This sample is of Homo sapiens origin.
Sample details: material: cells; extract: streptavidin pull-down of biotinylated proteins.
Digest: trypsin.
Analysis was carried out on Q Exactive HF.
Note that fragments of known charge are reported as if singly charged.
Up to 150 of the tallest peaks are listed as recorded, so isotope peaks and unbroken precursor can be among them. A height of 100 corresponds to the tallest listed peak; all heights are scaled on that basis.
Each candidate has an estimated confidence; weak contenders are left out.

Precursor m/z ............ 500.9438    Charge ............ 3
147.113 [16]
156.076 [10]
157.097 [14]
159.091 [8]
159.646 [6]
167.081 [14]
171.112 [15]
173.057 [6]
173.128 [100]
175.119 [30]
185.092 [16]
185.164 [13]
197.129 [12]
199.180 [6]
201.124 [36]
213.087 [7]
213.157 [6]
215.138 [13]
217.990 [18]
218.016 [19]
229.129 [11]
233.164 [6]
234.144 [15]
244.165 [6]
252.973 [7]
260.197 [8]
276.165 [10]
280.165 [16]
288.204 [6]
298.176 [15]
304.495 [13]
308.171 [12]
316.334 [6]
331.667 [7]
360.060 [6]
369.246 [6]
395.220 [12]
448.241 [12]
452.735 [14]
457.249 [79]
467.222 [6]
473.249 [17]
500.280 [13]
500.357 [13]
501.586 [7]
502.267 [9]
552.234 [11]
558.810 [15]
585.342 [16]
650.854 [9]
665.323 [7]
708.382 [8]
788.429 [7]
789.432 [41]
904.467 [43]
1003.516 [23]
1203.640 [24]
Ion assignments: 157.097 = internal PS-CO | 167.081 = internal PS-H2O | 173.057 = internal DG | 173.128 = a2 | 175.119 = y1 | 185.092 = internal PS | 185.164 = internal LV-CO | 201.124 = b2 | 213.157 = internal LV | 229.129 = y4^2 | 280.165 = b3-H2O | 298.176 = b3 | 395.220 = y7^2 | 452.735 = y8^2 | 457.249 = y4 | 558.810 = y10^2 | 585.342 = y5 | 650.854 = y12^2 | 789.432 = y7 | 904.467 = y8 | 1003.516 = y9 | 1203.640 = y11
Leading candidate: SIPSLVDGFKPGQR
Probability: 0.99
PTMs: none
Formula: C67H109N19O20
Calculated mass: 1499.8096 Da
Share of listed intensity explained: 61%
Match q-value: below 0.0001
Source protein: DNA topoisomerase 2-beta (TOP2B, Q02880)
Organism: Homo sapiens
Order not fixed by the main ion series: S1-I2, G8-F9, P11-Q13